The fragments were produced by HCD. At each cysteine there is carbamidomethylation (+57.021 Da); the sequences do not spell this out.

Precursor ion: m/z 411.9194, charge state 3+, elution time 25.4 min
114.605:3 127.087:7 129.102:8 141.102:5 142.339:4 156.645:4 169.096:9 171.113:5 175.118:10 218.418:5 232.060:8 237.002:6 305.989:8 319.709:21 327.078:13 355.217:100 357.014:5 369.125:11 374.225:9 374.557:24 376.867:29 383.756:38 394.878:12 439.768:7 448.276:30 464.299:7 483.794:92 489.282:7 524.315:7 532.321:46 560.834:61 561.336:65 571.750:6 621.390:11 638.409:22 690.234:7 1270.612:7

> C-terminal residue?
That is arginine (R).

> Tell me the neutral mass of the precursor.
1232.736 Da, found by subtracting 1.00728 from the m/z and multiplying the difference by 3.

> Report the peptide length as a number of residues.
11 amino acid residues.

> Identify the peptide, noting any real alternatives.
LGPAEKPPLRR - firm

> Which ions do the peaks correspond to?
175.118 = y1, 638.409 = y5, 319.709 = y5²⁺, 383.756 = y6²⁺, 448.276 = y7²⁺, 483.794 = y8²⁺, 532.321 = y9²⁺, 355.217 = y9³⁺, 560.834 = y10²⁺, 374.225 = y10³⁺, 171.113 = b2, 621.390 = y5-NH3, 439.768 = y7-NH3²⁺, 141.102 = internal PA-CO, 169.096 = internal PA, 464.299 = internal PPLR, 561.336 = y10²⁺ isotope